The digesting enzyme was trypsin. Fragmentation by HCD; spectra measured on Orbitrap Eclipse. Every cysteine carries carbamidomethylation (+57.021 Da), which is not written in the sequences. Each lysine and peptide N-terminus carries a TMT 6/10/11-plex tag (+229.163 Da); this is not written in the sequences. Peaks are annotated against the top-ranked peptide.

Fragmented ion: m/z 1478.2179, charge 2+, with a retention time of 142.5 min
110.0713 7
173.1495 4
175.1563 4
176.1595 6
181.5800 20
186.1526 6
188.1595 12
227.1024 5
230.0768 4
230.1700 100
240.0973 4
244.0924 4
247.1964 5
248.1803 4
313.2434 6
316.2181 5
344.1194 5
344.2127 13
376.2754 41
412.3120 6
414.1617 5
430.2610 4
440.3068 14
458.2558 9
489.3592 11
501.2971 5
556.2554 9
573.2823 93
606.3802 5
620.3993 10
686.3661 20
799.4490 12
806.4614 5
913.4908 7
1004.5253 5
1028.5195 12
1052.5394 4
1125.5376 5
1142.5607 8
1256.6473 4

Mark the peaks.
cleaved tag (230.1700), b3 (573.2823), y1 (376.2754), b4 (686.3661), b1 (344.2127), b7 (1028.5195), b5 (799.4490), y2 (489.3592), y3 (620.3993), b3-NH3 (556.2554), b2 (458.2558), b8 (1142.5607), b6 (913.4908), y5 (806.4614), a1 (316.2181), y7-H3PO4 (1004.5253), int. NDN (344.1194), b8-NH3 (1125.5376), int. NE (244.0924), a2 (430.2610), int. ND (230.0768)

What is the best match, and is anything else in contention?
NNDILNDNILNEELS(+79.97)EGEMIK [99%]